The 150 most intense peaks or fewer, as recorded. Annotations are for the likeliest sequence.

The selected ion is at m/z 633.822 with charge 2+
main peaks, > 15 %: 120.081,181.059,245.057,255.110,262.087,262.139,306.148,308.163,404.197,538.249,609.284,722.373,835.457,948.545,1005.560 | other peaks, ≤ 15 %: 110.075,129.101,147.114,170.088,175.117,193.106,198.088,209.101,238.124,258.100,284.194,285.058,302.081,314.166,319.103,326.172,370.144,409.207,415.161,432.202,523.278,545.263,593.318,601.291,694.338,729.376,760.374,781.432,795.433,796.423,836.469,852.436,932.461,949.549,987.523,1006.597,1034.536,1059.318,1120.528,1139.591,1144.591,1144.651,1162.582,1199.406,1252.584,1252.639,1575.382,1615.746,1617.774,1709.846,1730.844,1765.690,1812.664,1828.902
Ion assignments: 147.114 -> y1 +K; 262.139 -> y2 +D; 409.207 -> y3 +F; 538.249 -> y4 +E; 609.284 -> y5 +A; 722.373 -> y6 +L; 835.457 -> y7 +L; 948.545 -> y8 +L; 1005.560 -> y9 +G; 262.087 -> b2 +NM[+15.9949]; 319.103 -> b3 +G; 1120.528 -> b10; 129.101 -> y1-H2O; 198.088 -> b2-CH4SO; 245.057 -> b2-NH3; 255.110 -> b3-CH4SO; 302.081 -> b3-NH3; 415.161 -> b4-NH3; 284.194 -> internal GLL; 120.081 -> F immonium; 949.549 -> y8 13C
Sequences that fit:
#1 NM[+15.9949]GLLLAEFDK [confident]
Formula: C56H91N13O18S; Theoretical neutral mass: 1265.6326 Da; Explained intensity: 63%; Bond coverage: 9 of 10; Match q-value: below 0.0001

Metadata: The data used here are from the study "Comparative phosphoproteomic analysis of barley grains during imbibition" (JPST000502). The digesting enzyme was trypsin. The measurements were made on TripleTOF 5600.